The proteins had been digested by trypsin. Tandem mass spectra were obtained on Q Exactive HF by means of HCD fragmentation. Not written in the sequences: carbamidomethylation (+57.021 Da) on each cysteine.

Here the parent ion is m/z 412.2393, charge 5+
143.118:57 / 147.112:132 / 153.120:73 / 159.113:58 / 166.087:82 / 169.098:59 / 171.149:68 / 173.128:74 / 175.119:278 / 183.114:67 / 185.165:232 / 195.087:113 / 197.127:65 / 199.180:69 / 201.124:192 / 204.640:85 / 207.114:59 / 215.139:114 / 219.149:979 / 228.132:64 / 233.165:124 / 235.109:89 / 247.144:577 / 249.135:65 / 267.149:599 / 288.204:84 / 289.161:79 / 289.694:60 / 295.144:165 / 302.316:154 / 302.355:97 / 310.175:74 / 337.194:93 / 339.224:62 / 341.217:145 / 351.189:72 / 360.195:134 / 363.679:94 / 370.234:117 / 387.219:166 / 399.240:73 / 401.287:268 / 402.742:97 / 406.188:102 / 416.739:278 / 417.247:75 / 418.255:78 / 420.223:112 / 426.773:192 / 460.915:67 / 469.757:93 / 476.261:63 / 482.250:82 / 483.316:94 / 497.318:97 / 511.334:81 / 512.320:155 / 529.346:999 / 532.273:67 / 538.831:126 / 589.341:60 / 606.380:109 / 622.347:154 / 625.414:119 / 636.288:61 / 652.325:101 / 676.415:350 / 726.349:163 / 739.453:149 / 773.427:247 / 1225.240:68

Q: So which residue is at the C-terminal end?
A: K, lysine.

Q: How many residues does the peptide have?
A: 18 amino acid residues.

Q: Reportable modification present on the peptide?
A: Modifications to report: none.

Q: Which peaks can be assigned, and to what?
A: y1 = 147.112, b2 = 195.087, y3 = 341.217, b7-H2O^2 = 351.189, b7^2 = 360.195, y6^2 = 370.234, b8^2 = 416.739, b4-H2O = 418.255, y7^2 = 426.773, b9^2 = 482.250, y8^2 = 483.316, y4 = 497.318, y9-H2O^2 = 538.831, y5 = 625.414, y6 = 739.453

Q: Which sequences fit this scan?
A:
1) HGKLPADLMELLNKRPPK - very strong

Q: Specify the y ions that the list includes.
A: y1, y3, y4, y5, y6, y7 and y8.